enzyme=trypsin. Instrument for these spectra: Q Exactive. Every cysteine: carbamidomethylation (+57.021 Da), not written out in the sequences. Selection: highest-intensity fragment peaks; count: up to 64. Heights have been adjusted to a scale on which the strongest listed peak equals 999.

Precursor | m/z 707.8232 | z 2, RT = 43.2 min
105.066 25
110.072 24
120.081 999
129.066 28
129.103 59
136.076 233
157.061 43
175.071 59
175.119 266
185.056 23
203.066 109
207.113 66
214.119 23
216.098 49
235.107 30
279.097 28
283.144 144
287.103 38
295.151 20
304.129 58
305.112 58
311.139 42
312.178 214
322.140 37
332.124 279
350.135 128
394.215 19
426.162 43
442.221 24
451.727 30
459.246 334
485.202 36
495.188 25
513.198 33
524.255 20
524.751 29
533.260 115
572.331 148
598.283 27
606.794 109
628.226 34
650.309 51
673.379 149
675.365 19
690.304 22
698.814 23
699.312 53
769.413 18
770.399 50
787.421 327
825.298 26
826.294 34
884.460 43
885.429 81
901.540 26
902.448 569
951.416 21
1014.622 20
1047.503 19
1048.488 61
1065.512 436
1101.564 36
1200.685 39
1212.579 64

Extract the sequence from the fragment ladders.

For the precursor at m/z 707.8232 in charge state 2+, the neutral mass is 1413.632 Da.

y ladder, starting at 19.018 for water plus a proton, read from the C-terminus:
y1 175.119: +156.101 = R
y2 312.178: +137.059 = H
y3 459.246: +147.068 = F
y4 572.331: +113.085 = L/I
y5 673.379: +101.048 = T
y6 787.421: +114.042 = N
y7 902.448: +115.027 = D
y8 1065.512: +163.064 = Y
y9 1212.579: +147.067 = F
Difference between MH+ and the last y ion: 202.06 = possibly A + M, or D + S

b ladder, starting at 1.007 for a proton, read from the N-terminus:
b2 203.066: +202.059 = possibly A + M, or D + S
b3 350.135: +147.069 = F
b4 513.198: +163.063 = Y
b5 628.226: +115.028 = D

Together the steps give [gap 202.059]FYDNTLFHR, with each open stretch written as its mass. L = Leu or Ile.

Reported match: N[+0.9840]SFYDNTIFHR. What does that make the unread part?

N[+0.9840]S accounts for the 202.059 gap (calc. 202.059).
Peptide mass: 1413.631 Da (calculated).

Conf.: confident, 99%
Peak identities:
H immonium 110.072
F immonium 120.081
Y immonium 136.076
a2 175.071
y1 175.119
b2-H2O 185.056
b2 203.066
int SF-CO 207.113
int NT 216.098
int SF 235.107
int YD 279.097
int FY-CO 283.144
y2-NH3 295.151
int FY 311.139
y2 312.178
a3 322.140
b3-H2O 332.124
b3 350.135
y6++ 394.215
int FYD 426.162
y3-NH3 442.221
y7++ 451.727
y3 459.246
a4 485.202
b4-H2O 495.188
b4 513.198
y8-H2O++ 524.255
y8-NH3++ 524.751
y8++ 533.260
y4 572.331
y9-NH3++ 598.283
y9++ 606.794
b5 628.226
y10++ 650.309
y5 673.379
precursor-H2O++ 698.814
precursor-NH3++ 699.312
y6-H2O 769.413
y6-NH3 770.399
y6 787.421
b7-H2O 825.298
b7-NH3 826.294
y7-NH3 885.429
y7 902.448
y8-H2O 1047.503
y8-NH3 1048.488
y8 1065.512
y9 1212.579